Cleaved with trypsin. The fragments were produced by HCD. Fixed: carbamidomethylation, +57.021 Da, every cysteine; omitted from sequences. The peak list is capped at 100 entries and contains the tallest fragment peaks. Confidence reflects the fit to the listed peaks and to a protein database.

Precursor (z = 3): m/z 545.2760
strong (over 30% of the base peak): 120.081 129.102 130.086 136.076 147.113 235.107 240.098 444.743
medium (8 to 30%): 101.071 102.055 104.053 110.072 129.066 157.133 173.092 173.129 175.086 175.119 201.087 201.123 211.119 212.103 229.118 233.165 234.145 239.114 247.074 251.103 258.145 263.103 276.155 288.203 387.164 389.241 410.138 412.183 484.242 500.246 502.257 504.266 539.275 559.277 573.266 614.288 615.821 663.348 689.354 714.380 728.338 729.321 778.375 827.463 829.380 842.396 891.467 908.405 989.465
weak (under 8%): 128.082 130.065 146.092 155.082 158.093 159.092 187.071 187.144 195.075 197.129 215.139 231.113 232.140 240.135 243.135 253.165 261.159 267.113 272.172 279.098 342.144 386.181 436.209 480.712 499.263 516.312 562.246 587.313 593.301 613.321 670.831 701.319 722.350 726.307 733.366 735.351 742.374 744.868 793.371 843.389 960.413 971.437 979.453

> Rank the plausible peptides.
QQFLNDLRN[+0.9840]DIEK (confidence 99%)

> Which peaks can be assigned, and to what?
a1 101.07
Imm-E 102.06
Imm-F 120.08
y1-18 129.10
y1-17 130.09
y1 147.11
b2-18 239.11
b2-17 240.10
y2-18 258.15
y2 276.16
b3-18 386.18
b3-17 387.16
y3 389.24
y7^2+ 444.74
b4-18 499.26
b4-17 500.25
y8^2+ 502.26
y4 504.27
precursor-18^3+ 539.28
y9^2+ 559.28
b5-17 614.29
y10^2+ 615.82
b11-18^2+ 670.83
y11^2+ 689.35
b6-18 728.34
b6-17 729.32
b12-18^2+ 735.35
y12-17^2+ 744.87
b7-17 842.40

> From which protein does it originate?
Protein transport protein Sec24D (SEC24D, O94855), residues 671 to 683.

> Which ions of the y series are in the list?
y1, y2, y3, y4, y7, y8, y9, y10 and y11.